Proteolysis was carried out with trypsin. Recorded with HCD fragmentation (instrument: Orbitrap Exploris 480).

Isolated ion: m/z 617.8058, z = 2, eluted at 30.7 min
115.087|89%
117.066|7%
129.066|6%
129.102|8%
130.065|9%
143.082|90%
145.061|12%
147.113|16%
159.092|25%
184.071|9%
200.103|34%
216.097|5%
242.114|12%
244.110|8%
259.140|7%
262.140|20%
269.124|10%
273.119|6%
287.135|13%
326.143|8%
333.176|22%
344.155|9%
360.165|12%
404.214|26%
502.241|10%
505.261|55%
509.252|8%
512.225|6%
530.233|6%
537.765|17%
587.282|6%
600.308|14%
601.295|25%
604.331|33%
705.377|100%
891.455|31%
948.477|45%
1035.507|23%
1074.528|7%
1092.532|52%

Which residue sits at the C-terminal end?
Lysine (K)

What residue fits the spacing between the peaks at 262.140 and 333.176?
Measured gap 71.036 versus residue mass 71.037: a match to alanine (A).

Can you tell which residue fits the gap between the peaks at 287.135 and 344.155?
The spacing of 57.020 matches glycine (G), whose residue mass is 57.021.

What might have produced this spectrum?
AAGSGWTVTAADK
Estimated confidence: very strong

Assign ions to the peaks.
705.377 y7, 143.082 b2, 115.087 a2, 505.261 y5, 1092.532 y11, 948.477 y9, 200.103 b3, 604.331 y6, 891.455 y8, 404.214 y4, 159.092 imm W, 1035.507 y10, 333.176 y3, 262.140 y2, 537.765 y11-H2O^2, 147.113 y1, 287.135 b4, 145.061 internal-GS, 269.124 b4-H2O, 502.241 a6, 344.155 b5, 326.143 b5-H2O, 509.252 y10-H2O^2, 129.102 y1-H2O, 1074.528 y11-H2O, 259.140 a4, 117.066 internal-GS-CO, 512.225 b6-H2O, 530.233 b6, 273.119 internal-AGSG, 129.066 internal-AG, 216.097 internal-AGS

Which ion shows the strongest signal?
What appears at m/z 705.377 is y7, namely the last 7 residues (TVTAADK), charge 1+.

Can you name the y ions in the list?
y1, y2, y3, y4, y5, y6, y7, y8, y9, y10 and y11.

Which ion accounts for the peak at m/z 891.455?
m/z 891.455 corresponds to y8, i.e. the last 8 residues (WTVTAADK), charge 1+.